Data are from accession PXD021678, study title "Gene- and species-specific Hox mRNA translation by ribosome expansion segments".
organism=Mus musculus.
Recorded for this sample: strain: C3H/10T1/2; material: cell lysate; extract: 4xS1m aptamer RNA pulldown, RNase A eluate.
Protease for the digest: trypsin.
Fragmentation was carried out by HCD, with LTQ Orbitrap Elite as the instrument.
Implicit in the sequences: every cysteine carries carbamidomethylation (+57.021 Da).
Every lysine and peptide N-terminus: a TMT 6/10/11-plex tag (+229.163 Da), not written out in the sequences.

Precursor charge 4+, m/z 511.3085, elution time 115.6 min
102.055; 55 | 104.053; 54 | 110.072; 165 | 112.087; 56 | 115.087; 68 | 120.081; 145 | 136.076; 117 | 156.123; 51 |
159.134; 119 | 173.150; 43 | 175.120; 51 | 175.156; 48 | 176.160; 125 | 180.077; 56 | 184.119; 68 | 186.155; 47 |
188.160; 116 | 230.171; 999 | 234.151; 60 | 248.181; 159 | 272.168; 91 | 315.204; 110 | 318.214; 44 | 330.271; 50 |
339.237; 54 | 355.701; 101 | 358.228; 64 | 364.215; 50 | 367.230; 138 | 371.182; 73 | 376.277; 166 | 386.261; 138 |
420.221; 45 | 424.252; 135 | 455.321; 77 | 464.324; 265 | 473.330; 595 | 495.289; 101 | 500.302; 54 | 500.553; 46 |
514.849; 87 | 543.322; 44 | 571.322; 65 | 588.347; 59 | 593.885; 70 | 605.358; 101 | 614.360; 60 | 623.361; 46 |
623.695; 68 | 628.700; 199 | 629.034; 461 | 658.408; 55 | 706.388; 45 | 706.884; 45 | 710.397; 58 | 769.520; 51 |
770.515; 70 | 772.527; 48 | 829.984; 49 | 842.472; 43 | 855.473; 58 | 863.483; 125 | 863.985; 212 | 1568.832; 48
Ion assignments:
tag ion: 230.171
y2: 473.330
y4++: 464.324
y1: 376.277
H immonium: 110.072
F immonium: 120.081
b1: 367.230
b2: 424.252
b4-NH3++: 355.701
y5++: 514.849
y2-H2O: 455.321
y7++: 593.885
b1++: 184.119
b3: 571.322
b4-NH3: 710.397
R-NH3 immonium: 112.087
y8++: 658.408
E immonium: 102.055
a1: 339.237
b4++: 364.215
y11-NH3++: 829.984
b5-NH3++: 420.221
a3: 543.322
Match: HGFREGTTPKPK
Probability: 99%
Formula: C84[13C]12H155N22[15N]3O23 | Calculated monoisotopic mass: 2041.2041 Da | Error: +0.4 ppm | Intensity explained: 49% | Cleavages seen: 9 of 11 | Organism: Mus musculus | Residues the ladder does not order: G6-T7, P9-K10